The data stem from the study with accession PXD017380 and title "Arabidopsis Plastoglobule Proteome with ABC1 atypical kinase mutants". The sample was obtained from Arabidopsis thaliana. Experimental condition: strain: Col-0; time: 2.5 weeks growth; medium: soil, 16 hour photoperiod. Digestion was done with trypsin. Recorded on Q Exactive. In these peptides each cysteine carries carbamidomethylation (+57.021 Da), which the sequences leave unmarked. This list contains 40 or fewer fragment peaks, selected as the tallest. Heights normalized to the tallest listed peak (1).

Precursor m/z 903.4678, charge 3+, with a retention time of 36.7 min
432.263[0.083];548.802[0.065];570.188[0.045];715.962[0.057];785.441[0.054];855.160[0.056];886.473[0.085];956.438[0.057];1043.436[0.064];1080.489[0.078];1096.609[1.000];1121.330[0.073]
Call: VKMDEVGGLNLTM(ox)AHPLECILVPR - 30%; alternatively VKM(ox)DEVGGLNLTMAHPLECILVPR - 25%
The site of the modification is ambiguous.
Matched peaks under the best match:
y9++ 548.80
y7+ 886.47
y9+ 1096.61